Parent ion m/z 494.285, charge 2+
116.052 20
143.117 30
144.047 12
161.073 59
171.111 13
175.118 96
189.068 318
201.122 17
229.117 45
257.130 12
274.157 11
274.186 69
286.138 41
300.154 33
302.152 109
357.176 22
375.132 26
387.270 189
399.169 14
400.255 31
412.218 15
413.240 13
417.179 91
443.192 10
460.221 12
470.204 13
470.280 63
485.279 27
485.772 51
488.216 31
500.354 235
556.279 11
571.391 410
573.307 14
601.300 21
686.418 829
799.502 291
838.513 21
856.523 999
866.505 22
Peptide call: MGLDALLVR
Confidence in the match: secure, 99%
Modified residues: none
Chemical formula: C43H78N12O12S
Explained intensity: 96%
Bonds covered: 8 of 8
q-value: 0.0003
Neutral mass: 986.555 Da
Ions assigned:
| m/z | ion |
|---|---|
| 856.52 | y(8)+ |
| 686.42 | y(6)+ |
| 571.39 | y(5)+ |
| 189.07 | b(2)+ |
| 799.50 | y(7)+ |
| 500.35 | y(4)+ |
| 387.27 | y(3)+ |
| 302.15 | b(3)+ |
| 175.12 | y(1)+ |
| 417.18 | b(4)+ |
| 274.19 | y(2)+ |
| 161.07 | a(2)+ |
| 485.77 | precursor-NH3++ |
| 229.12 | internal LD |
| 286.14 | internal GLD |
| 300.15 | internal LDA |
| 488.22 | b(5)+ |
| 400.26 | y(7)++ |
| 143.12 | internal GL-CO |
| 485.28 | precursor-H2O++ |
| 357.18 | internal GLDA |
| 838.51 | y(8)-H2O+ |
| 601.30 | b(6)+ |
| 201.12 | internal LD-CO |
| 573.31 | a(6)+ |
| 399.17 | b(4)-H2O+ |
| 413.24 | internal LDAL |
| 470.20 | b(5)-H2O+ |
| 171.11 | internal GL |
| 460.22 | a(5)+ |
| 274.16 | a(3)+ |

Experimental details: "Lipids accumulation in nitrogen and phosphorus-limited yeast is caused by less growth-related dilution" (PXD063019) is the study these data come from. Species listed for the study: Yarrowia lipolytica and Rhodotorula toruloides. Conditions of this sample: strain: IFO0880; material: cells; method: label-free data-dependent acquisition, Orbitrap Fusion Lumos. The sample was digested using trypsin. Method used for fragmentation: HCD.